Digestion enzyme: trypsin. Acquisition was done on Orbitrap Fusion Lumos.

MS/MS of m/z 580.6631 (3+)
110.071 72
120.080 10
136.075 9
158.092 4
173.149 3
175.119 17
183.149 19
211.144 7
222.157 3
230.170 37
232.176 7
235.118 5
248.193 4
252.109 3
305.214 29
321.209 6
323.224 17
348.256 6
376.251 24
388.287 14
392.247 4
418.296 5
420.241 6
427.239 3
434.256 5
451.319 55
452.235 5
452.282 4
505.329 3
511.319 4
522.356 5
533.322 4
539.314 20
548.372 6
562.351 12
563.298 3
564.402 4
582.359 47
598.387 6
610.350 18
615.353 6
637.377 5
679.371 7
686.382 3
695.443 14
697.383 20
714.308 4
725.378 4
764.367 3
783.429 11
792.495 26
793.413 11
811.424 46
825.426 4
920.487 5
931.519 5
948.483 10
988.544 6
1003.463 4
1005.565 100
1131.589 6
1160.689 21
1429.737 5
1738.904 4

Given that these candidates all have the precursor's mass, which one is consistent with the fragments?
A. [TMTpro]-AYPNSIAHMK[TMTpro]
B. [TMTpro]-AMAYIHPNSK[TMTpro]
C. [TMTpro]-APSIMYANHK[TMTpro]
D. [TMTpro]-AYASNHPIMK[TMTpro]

Which one? D, [TMTpro]-AYASNHPIMK[TMTpro].

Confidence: very high
Fragment annotation: imm. H 110.071, imm. Y 136.075, internal-PI-CO 183.149, internal-PI 211.144, internal-HP 235.118, internal-NH 252.109, tag ion 305.214, a1 348.256, b1 376.251, y1 451.319, a2 511.319, b2 539.314, y2 582.359, b3 610.350, b4-H2O 679.371, y3 695.443, b4 697.383, a5 783.429, y4 792.495, b5-H2O 793.413, b5 811.424, a6 920.487, b6 948.483